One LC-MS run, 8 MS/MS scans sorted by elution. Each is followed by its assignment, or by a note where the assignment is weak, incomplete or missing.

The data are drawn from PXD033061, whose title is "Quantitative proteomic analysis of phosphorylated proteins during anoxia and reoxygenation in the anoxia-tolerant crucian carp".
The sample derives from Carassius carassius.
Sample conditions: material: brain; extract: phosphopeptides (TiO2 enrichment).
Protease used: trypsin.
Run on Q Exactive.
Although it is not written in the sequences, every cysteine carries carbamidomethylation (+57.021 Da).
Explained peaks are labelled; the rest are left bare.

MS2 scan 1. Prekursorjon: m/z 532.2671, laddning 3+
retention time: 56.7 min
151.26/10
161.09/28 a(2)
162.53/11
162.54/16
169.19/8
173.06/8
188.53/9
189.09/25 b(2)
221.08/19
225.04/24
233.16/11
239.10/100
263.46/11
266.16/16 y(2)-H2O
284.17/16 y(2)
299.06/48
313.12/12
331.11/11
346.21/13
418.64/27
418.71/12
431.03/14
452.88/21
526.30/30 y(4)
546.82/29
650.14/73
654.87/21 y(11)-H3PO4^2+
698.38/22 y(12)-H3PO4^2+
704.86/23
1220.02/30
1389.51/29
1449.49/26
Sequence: TSFIKDS(+79.97)PLLEHK
Confidence: 90%
Modifications: phosphorylation on S7; Molecular formula: C69H112N17O24P; Explained intensity: 21%; Protein match: LOW QUALITY PROTEIN: solute carrier organic anion transporter family member 1C1 (LOC113059525, A0AC58RKL3)

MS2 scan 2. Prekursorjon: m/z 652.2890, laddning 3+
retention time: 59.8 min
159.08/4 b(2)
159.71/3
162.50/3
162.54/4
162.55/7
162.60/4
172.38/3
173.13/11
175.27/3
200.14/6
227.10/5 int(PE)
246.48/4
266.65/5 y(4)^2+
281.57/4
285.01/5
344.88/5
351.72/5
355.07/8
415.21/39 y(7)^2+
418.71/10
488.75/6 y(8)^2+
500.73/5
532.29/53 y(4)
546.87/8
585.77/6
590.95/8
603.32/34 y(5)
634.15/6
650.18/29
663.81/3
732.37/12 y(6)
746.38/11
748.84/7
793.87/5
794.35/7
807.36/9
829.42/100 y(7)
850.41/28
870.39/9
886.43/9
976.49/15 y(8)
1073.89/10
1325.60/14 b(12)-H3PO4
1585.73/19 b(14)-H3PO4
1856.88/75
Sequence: SALS(+79.97)CDHKFPEAPYPR
Confidence: 90%
Modifications: phosphorylation on S4; Molecular formula: C83H124N23O28PS; Explained intensity: 49%; Protein match: Uncharacterized protein LOC113045794 isoform X1 (LOC113045794, A0A6P6JRK3)

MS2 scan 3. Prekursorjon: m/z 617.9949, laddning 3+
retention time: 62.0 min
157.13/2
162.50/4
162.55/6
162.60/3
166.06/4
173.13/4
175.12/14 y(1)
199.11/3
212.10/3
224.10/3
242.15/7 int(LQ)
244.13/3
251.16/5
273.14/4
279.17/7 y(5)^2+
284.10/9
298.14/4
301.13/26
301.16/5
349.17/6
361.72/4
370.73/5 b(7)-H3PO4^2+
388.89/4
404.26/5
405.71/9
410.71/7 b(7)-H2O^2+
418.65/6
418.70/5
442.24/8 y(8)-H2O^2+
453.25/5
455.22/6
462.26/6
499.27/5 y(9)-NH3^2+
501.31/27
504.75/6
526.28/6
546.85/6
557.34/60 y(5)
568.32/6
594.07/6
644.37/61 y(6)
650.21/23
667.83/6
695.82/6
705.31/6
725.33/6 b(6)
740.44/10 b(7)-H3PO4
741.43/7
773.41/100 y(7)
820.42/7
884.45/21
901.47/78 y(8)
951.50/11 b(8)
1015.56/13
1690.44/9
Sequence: RKS(+79.97)SVSILQESPLATR
Confidence: 35%
Lower-ranked matches: RKSS(+79.97)VSILQESPLATR (30%); RKSSVS(+79.97)ILQESPLATR (20%)
Same sequence; the site is what is uncertain.
Protein match: Formin-2-like isoform X1 (LOC113055873, A0A6P6L3D8)

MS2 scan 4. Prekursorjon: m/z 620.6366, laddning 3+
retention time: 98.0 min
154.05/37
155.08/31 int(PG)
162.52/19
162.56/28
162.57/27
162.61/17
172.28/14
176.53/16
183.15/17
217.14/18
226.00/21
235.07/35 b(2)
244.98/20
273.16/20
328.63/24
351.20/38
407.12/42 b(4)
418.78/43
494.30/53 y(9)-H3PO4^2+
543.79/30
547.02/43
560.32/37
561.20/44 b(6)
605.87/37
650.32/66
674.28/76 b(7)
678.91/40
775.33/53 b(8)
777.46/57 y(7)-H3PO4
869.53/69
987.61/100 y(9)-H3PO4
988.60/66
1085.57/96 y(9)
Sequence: SM(+15.99)GDPGITPLS(+79.97)PTHILK
Confidence: 70%
Lower-ranked matches: SM(+15.99)GDPGITPLSPT(+79.97)HILK (20%)
Same sequence; the site is what is uncertain.
Protein match: Heat shock 70 kDa protein 12A (LOC113094563, A0A6P6P5I0)

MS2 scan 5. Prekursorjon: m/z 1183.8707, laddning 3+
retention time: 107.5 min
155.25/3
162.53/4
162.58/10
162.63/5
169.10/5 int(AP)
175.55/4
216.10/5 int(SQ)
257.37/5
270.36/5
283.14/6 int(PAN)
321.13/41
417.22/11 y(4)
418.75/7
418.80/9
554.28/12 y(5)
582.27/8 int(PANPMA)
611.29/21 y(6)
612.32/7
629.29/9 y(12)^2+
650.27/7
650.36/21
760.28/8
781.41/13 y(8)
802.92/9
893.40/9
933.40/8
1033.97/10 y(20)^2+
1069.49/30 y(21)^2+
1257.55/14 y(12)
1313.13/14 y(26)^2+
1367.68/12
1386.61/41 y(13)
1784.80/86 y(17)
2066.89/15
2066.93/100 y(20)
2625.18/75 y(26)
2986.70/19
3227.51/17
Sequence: LLSQTNTS(+79.97)PTSTTAPANPMAVEMESEGLGHGQGR
Confidence: 45%
Lower-ranked matches: LLS(+79.97)QTNTSPTSTTAPANPMAVEMESEGLGHGQGR (20%); LLSQT(+79.97)NTSPTSTTAPANPMAVEMESEGLGHGQGR (10%); none of these (25%)
Same sequence; the site is what is uncertain.

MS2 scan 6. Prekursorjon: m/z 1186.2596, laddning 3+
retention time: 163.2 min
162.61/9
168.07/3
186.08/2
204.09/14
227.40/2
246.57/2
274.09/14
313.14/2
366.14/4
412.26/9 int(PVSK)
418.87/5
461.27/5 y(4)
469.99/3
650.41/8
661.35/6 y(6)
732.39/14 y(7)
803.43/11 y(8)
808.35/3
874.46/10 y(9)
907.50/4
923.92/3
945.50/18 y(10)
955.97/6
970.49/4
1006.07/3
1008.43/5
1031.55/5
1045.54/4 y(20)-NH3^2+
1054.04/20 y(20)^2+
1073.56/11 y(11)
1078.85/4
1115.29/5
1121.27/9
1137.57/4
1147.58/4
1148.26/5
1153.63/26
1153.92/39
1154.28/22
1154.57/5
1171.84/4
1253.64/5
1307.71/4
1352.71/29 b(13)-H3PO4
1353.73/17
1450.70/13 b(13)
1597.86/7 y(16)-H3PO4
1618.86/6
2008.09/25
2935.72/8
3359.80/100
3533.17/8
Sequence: ILS(+79.97)DVTHSTIFGVPVSKS(+79.97)TQLLQAAAAEASLNK
Confidence: 20%
Lower-ranked matches: ILS(+79.97)DVTHSTIFGVPVSKST(+79.97)QLLQAAAAEASLNK (15%); ILSDVTHS(+79.97)TIFGVPVSKS(+79.97)TQLLQAAAAEASLNK (10%); ILSDVT(+79.97)HSTIFGVPVSKS(+79.97)TQLLQAAAAEASLNK (10%); none of these (45%)
Same sequence; the site is what is uncertain.

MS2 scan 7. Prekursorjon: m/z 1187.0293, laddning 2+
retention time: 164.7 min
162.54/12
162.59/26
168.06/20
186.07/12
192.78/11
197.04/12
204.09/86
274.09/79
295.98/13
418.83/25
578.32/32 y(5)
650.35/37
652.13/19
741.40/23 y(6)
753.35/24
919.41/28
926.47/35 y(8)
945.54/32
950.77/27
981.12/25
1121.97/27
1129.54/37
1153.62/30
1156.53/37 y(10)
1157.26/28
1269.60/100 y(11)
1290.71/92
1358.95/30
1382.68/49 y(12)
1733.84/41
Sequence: AFSQS(+79.97)FENLLDDANYGFVQK
Confidence: 60%
Lower-ranked matches: AFS(+79.97)QSFENLLDDANYGFVQK (30%)
Same sequence; the site is what is uncertain.
Protein match: TBC1 domain family member 15 (tbc1d15, A0A6P6RCI3)

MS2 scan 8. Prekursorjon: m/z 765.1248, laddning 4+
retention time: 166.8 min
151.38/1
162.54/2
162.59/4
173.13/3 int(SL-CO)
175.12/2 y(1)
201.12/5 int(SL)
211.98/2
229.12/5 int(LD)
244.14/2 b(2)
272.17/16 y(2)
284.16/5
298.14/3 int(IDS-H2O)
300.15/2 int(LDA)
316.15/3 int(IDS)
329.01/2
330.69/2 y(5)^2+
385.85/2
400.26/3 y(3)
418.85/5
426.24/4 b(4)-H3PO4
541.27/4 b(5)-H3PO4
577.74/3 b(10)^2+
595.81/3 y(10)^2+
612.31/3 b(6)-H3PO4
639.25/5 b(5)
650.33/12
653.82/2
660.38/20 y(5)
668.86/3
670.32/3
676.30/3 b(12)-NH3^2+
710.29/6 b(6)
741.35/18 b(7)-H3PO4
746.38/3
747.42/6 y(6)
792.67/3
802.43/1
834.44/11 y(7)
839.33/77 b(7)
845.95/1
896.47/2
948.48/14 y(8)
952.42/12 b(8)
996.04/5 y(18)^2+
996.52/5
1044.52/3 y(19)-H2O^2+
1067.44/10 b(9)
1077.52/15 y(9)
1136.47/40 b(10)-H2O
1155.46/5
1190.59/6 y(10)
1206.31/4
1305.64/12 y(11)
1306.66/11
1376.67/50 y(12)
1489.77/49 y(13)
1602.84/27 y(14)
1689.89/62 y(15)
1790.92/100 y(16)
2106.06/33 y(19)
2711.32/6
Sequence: RSS(+79.97)LDAEIDSLTSILADLENSSPYKPR
Confidence: 90%
Lower-ranked matches: RS(+79.97)SLDAEIDSLTSILADLENSSPYKPR (10%)
Same sequence; the site is what is uncertain.
Modifications: phosphorylation on S3; Molecular formula: C127H210N35O50P; Explained intensity: 88%